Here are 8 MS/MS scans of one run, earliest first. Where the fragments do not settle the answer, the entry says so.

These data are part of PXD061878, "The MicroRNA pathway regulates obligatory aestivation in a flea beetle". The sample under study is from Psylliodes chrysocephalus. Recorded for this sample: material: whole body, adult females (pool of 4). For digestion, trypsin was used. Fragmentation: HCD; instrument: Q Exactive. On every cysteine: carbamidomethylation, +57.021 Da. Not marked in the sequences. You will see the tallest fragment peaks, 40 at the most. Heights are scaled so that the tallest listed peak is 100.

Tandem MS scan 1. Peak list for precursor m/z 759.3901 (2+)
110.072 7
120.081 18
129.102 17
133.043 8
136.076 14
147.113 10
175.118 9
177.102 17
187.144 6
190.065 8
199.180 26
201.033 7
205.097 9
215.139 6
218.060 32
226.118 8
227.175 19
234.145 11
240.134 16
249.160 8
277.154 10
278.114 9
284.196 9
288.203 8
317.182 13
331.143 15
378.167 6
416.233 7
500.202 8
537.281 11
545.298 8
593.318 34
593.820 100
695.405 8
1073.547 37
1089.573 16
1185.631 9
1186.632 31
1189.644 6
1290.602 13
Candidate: ILGCPDDTTANIVK as its M+1 isotope
Match confidence: more likely than not
Identified fragments: 1073.547 y10, 199.180 a2, 227.175 b2, 129.102 y1-H2O, 331.143 int(LGC), 1290.602 y12, 537.281 y10^2, 147.113 y1, 284.196 b3, 133.043 imm(C(cam))

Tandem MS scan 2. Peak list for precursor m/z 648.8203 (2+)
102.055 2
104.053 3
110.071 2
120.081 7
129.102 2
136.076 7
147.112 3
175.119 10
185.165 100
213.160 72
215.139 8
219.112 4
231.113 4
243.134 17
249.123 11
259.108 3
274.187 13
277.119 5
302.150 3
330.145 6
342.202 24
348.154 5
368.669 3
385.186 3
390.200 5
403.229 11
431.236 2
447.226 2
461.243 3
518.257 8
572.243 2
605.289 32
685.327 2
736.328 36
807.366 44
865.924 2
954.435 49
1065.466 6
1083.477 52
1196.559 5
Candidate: VLEFAMSDEVR as its M+1 isotope
Match confidence: almost certain
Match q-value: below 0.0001
Identified fragments: 185.165 a2, 213.160 b2, 1083.477 y9, 954.435 y8, 807.366 y7, 736.328 y6, 605.289 y5, 342.202 b3, 243.134 int(LE), 274.187 y2, 403.229 y3, 249.123 int(EF-CO), 175.119 y1, 518.257 y4, 215.139 int(LE-CO), 120.081 imm(F), 330.145 int(EFA-H2O), 1065.466 y9-H2O, 277.119 int(EF), 390.200 int(LEF), 1196.559 y10, 348.154 int(EFA), 219.112 int(FA), 461.243 int(LEFA), 368.669 y6^2, 104.053 imm(M), 259.108 int(EF-H2O), 102.055 imm(E)

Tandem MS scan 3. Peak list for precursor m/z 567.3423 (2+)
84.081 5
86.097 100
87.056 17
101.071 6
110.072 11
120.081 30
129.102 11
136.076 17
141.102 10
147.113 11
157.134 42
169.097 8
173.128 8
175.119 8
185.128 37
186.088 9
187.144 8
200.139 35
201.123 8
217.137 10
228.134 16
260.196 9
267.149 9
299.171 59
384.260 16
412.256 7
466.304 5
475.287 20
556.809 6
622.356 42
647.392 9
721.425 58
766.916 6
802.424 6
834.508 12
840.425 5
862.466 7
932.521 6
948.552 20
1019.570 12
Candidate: LANIVFSQLK as its M+1 isotope
Match confidence: almost certain
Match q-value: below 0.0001
Identified fragments: 86.097 imm(L/I), 299.171 b3, 721.425 y6, 157.134 a2, 622.356 y5, 185.128 b2, 200.139 int(NI-CO), 120.081 imm(F), 948.552 y8, 475.287 y4, 87.056 imm(N), 228.134 int(NI), 384.260 a4, 834.508 y7, 147.113 y1, 129.102 y1-H2O, 260.196 y2, 186.088 int(AN), 412.256 b4, 101.071 imm(Q), 84.081 imm(K-NH3)

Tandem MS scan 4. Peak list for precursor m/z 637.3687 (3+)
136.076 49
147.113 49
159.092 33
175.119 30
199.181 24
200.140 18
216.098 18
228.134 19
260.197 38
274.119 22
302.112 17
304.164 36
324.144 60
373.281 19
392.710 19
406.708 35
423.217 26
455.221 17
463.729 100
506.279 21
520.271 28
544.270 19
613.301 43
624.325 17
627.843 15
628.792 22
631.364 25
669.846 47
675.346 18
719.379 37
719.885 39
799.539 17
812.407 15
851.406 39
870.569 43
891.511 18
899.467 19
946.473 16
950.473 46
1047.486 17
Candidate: KGTMVTGHNIADIVVILK as its M+1 isotope
Match confidence: almost certain
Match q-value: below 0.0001
Identified fragments: 463.729 b9^2, 147.113 y1, 669.846 b13^2, 870.569 y8, 613.301 b12^2, 719.885 b14^2 13C, 260.197 y2, 719.379 b14^2, 406.708 b8^2, 520.271 b10^2, 631.364 p-NH3^3, 228.134 int(NI), 373.281 y3, 200.140 int(NI-CO), 675.346 b7, 812.407 b8

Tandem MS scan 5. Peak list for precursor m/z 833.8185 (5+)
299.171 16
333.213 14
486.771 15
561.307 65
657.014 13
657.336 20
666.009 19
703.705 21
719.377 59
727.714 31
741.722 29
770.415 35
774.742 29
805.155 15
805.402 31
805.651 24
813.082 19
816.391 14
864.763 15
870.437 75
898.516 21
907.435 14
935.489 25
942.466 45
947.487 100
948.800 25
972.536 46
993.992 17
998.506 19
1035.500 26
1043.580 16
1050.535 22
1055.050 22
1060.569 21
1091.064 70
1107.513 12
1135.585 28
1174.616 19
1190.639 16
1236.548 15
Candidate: RTENGVLKPGTDKENDQLLNVDGDFSFNLLDGTPMSVK as its M+1 isotope
Match confidence: highly likely
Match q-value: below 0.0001
Identified fragments: 947.487 y9, 870.437 b24^3, 561.307 y5, 719.377 y7, 770.415 b7, 741.722 b20^3, 774.742 b21^3, 1035.500 b28^3, 1055.050 b19^2, 1060.569 y10, 703.705 b19^3, 898.516 b8, 657.336 b6, 666.009 b18^3, 1174.616 y11, 813.082 b22^3, 998.506 b18^2, 333.213 y3, 816.391 y8-H2O

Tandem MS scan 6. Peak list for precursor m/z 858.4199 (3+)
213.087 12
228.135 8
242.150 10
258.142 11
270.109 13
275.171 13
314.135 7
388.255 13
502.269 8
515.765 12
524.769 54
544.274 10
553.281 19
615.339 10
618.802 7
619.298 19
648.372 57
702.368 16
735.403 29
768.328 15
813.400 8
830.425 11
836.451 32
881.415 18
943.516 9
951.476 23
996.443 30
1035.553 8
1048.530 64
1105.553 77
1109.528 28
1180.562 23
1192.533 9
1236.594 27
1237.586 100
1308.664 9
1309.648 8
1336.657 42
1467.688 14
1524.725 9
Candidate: DTDWLHLDIAGVMGPDTSPYLQK as its M+1 isotope
Match confidence: almost certain
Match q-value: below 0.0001
Identified fragments: 1237.586 b11, 1105.553 y10, 1048.530 y9, 648.372 y5, 524.769 y9^2, 1336.657 b12, 836.451 y7, 996.443 b8, 735.403 y6, 1109.528 b9, 1236.594 y11, 951.476 y8, 1180.562 b10, 553.281 y10^2, 619.298 b11^2, 881.415 b7, 768.328 b6, 1467.688 b13, 388.255 y3, 270.109 int(GPD), 275.171 y2, 213.087 int(PD), 515.765 y9-H2O^2, 258.142 y2-NH3, 544.274 y10-H2O^2, 242.150 int(LQ), 1524.725 b14, 1308.664 a12, 228.135 int(AGV), 502.269 int(PYLQ), 618.802 y11^2, 314.135 int(PDT)

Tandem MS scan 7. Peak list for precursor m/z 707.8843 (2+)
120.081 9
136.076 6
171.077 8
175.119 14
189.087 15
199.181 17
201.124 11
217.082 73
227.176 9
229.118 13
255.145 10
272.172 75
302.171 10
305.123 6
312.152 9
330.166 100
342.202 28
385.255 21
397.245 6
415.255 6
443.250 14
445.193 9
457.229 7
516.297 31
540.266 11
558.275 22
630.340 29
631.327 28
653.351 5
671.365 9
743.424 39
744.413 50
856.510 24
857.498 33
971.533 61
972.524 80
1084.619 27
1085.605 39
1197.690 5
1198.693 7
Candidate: TDLLDILN(deam)MIPR
Match confidence: highly likely
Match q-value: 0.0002
Identified fragments: 330.166 b3, 972.524 y8, 272.172 y2, 217.082 b2, 744.413 y6, 1085.605 y9, 857.498 y7, 516.297 y4, 631.327 y5, 342.202 int(DLL), 558.275 b5, 385.255 y3, 199.181 int(LL-CO), 189.087 a2, 443.250 b4, 175.119 y1, 229.118 int(DL), 201.124 int(DL-CO), 540.266 b5-H2O, 255.145 y2-NH3, 302.171 a3, 227.176 int(LL), 312.152 b3-H2O, 671.365 b6, 1198.693 y10, 457.229 int(DLLD), 415.255 a4, 653.351 b6-H2O

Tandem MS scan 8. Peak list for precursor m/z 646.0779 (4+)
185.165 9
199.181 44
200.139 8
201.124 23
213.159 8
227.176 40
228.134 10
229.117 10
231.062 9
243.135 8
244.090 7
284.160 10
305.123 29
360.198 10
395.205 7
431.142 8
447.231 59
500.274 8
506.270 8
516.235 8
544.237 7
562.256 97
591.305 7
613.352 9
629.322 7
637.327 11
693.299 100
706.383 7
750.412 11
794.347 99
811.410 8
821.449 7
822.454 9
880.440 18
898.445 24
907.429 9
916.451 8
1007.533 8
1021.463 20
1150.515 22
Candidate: ILTGDLESSLTSLVENLTMDSANR as its M+2 isotope
Match confidence: almost certain
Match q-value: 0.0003
Identified fragments: 693.299 y6, 794.347 y7, 562.256 y5, 447.231 y4, 199.181 a2, 227.176 b2, 898.445 b9-H2O, 201.124 int(SL), 1150.515 y10, 1021.463 y9, 229.117 int(DL), 360.198 y3, 228.134 int(NL), 185.165 int(LV-CO), 613.352 b6, 907.429 y8, 213.159 int(LV), 200.139 int(NL-CO), 243.135 int(LE), 916.451 b9, 500.274 b5, 811.410 b8-H2O, 244.090 int(EN)